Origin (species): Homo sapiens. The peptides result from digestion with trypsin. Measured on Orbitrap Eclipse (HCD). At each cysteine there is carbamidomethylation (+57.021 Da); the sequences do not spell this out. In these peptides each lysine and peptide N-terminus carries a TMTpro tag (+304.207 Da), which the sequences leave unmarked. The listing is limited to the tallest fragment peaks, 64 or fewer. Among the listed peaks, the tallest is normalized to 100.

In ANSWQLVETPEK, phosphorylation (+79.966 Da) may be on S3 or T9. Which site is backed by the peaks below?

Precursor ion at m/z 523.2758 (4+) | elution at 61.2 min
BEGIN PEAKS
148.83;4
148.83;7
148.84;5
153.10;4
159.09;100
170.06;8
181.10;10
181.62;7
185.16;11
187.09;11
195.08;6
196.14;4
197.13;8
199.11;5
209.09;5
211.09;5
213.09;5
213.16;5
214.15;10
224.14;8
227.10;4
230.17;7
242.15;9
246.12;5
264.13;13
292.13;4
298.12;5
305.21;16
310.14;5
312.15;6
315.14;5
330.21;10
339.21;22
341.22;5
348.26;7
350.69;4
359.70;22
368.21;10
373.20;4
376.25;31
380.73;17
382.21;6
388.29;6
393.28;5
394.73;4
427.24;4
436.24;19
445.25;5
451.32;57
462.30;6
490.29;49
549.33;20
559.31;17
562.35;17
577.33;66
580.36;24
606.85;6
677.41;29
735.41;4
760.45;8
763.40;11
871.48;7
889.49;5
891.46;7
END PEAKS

The site is T9, and the peptide is written ANSWQLVET[Phospho]PEK. On the basis of b3 at 577.33, b4 at 763.40 and b5 at 891.46, the site that fits is T9, not S3.

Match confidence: 99%
Fragment assignments:
159.09,imm. W
185.16,int LV-28
199.11,int PE-28
209.09,int PE-18
213.16,int LV
214.15,int QL-28
227.10,int PE
242.15,int QL
305.21,intact tag
315.14,int WQ
330.21,y3-18^2
339.21,y3^2
341.22,int QLV
348.26,a1
376.25,b1
380.73,y4-98^2
445.25,y5-98^2
451.32,y1
462.30,a2
490.29,b2
549.33,a3
559.31,b3-18
562.35,y2-18
577.33,b3
580.36,y2
677.41,y3
735.41,a4
760.45,y4-98
763.40,b4
889.49,y5-98
891.46,b5